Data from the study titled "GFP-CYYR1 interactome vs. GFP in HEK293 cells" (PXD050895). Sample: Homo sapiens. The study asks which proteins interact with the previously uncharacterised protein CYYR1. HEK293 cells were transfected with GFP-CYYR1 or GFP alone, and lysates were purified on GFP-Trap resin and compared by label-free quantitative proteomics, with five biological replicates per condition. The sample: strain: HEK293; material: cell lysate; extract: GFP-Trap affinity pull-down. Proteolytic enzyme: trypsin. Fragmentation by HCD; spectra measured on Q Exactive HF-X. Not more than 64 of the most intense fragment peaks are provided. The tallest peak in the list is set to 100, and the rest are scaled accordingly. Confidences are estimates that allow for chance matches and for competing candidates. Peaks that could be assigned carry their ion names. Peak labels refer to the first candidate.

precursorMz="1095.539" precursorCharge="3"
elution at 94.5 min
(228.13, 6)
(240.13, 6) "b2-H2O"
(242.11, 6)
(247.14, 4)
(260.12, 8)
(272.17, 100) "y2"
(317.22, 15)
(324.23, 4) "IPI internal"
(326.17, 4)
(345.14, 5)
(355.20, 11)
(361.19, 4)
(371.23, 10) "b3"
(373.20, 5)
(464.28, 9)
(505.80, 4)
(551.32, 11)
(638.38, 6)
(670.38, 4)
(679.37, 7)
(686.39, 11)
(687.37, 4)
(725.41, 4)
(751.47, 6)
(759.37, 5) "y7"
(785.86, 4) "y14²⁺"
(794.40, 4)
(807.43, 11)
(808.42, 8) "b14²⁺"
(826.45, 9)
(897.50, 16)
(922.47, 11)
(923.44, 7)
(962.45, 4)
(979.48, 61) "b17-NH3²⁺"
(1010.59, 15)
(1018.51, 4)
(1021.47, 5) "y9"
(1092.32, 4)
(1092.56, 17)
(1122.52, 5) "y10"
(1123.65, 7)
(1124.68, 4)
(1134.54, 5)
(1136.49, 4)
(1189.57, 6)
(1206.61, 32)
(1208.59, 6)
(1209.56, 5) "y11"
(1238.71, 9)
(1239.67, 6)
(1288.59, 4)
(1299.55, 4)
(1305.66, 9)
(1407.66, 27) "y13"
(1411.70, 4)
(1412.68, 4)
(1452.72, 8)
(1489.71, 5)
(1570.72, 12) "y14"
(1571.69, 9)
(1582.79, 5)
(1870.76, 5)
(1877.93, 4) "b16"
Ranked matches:
- EKIPIIVGDYGPM(ox)WVYPTSTFDCVVADPR 0.90
Mods: oxidation on M13; Formula: C151H226N34O44S2; Monoisotopic mass: 3283.5934 Da; Matched intensity: 41%; Backbone bonds with an ion: 9 of 28; From protein: Sorting nexin-9 (SNX9, Q9Y5X1); Residues: 230-258; Residues whose order the peaks leave open: E1-I3, P4-W14, P17-T18, F21-D22, C23-D27, P28-R29